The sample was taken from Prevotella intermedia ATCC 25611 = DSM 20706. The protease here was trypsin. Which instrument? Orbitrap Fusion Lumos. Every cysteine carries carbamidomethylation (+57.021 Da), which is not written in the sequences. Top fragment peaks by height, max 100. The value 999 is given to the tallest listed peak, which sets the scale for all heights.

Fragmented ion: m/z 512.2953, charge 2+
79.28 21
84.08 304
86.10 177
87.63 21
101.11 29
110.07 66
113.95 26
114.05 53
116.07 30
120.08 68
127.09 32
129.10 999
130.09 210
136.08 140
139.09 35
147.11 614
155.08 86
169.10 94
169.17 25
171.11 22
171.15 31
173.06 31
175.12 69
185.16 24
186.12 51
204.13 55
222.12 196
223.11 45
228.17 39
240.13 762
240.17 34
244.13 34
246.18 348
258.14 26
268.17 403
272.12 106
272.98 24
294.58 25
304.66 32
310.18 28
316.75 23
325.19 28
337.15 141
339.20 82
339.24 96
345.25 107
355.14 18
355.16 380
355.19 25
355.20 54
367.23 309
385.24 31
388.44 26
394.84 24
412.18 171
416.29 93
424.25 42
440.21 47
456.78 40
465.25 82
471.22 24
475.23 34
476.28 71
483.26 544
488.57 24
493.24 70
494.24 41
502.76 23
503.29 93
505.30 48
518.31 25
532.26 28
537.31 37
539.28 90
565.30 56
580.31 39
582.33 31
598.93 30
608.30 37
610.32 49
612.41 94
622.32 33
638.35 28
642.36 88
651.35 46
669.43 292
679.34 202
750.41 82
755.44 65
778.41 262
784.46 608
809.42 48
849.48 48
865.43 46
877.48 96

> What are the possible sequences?
(-18.01)-EKDGVPAVVK, probability 90%

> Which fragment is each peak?
  84.08 imm(K-NH3)
  101.11 imm(K)
  129.10 y1-H2O
  130.09 y1-NH3
  147.11 y1
  169.10 internal-PA
  171.11 internal-AV
  173.06 internal-DG
  222.12 b2-H2O
  223.11 b2-NH3
  228.17 y2-H2O
  240.13 b2
  244.13 internal-KD
  246.18 y2
  268.17 internal-VPA
  272.12 internal-DGV
  304.66 b6²⁺
  325.19 internal-GVPA
  337.15 b3-H2O
  345.25 y3
  355.16 b3
  367.23 internal-VPAV
  412.18 b4
  416.29 y4
  456.78 y9²⁺
  493.24 b5-H2O
  503.29 precursor-H2O²⁺
  580.31 a6
  608.30 b6
  612.41 y6
  651.35 a7
  669.43 y7
  679.34 b7
  750.41 a8
  778.41 b8
  784.46 y8
  849.48 a9
  877.48 b9